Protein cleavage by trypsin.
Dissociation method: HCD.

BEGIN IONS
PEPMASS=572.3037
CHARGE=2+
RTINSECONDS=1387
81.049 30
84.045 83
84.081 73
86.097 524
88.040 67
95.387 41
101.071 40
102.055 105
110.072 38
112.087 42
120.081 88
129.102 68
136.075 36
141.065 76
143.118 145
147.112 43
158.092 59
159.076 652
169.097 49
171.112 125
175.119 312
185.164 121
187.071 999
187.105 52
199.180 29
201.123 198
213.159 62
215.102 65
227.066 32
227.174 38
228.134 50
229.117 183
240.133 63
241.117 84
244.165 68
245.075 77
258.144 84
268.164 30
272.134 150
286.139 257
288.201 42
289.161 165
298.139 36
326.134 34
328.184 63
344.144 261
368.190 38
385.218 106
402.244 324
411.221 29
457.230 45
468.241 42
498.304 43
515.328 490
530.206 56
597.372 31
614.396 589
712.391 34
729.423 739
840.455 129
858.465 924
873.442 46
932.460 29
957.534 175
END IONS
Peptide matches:
- DAVEDVILNR, fairly high, 85%
Molecular formula: C48H82N14O18
Theoretical neutral mass: 1142.5932 Da
Precursor mass error: -0.3 ppm
Matched intensity: 89%
Cleavages seen: 8 of 9
Precursor neutral mass: 1142.593 Da
Residues the ladder does not order: D1-A2
Interpreted peaks: 187.071 (b2+), 858.465 (y7+), 729.423 (y6+), 159.076 (a2+), 614.396 (y5+), 86.097 (imm L/I), 515.328 (y4+), 402.244 (y3+), 175.119 (y1+), 344.144 (int VED), 286.139 (b3+), 201.123 (int VE-CO), 229.117 (int VE), 957.534 (y8+), 289.161 (y2+), 272.134 (y2-NH3+), 143.118 (int AV-CO), 840.455 (y7-H2O+), 171.112 (int AV), 185.164 (int VI-CO), 385.218 (y3-NH3+), 102.055 (imm E), 258.144 (a3+), 84.045 (imm E-H2O), 245.075 (int ED), 88.040 (a1+), 215.102 (int DV), 328.184 (int DVI), 213.159 (int VI), 158.092 (y1-NH3+), 530.206 (b5+), 187.105 (int DV-CO), 228.134 (int LN), 457.230 (int EDVI), 498.304 (y4-NH3+), 112.087 (imm R-NH3), 227.174 (int IL), 712.391 (y6-NH3+), 326.134 (int VED-H2O), 227.066 (int ED-H2O), 597.372 (y5-NH3+), 199.180 (int IL-CO)